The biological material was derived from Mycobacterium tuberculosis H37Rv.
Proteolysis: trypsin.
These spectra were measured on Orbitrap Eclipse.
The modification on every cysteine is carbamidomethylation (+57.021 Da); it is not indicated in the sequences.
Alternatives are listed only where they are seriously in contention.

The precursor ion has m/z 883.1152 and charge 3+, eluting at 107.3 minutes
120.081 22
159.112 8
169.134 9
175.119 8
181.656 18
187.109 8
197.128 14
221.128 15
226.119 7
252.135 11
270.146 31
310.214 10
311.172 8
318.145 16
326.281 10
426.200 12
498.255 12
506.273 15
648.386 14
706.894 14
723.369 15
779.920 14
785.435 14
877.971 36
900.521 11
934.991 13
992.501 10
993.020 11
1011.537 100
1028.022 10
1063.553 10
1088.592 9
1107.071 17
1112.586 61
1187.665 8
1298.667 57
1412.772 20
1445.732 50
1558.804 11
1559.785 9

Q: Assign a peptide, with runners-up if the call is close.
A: VSTFSAADNPVIFWTPEHGAFVVR, 99%

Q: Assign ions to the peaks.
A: 175.12 -> y1; 648.39 -> y6; 785.44 -> y7; 1011.54 -> y9; 506.27 -> y9^2; 1112.59 -> y10; 1298.67 -> y11; 1445.73 -> y12; 723.37 -> y12^2; 1558.80 -> y13; 779.92 -> y13^2; 877.97 -> y15^2; 934.99 -> y16^2; 992.50 -> y17^2; 1028.02 -> y18^2; 1063.55 -> y19^2; 1107.07 -> y20^2; 187.11 -> b2; 270.15 -> b3-H2O; 159.11 -> a2; 169.13 -> PV-CO internal; 197.13 -> PV internal; 310.21 -> PVI internal; 311.17 -> NPV internal; 426.20 -> DNPV internal; 120.08 -> Imm-F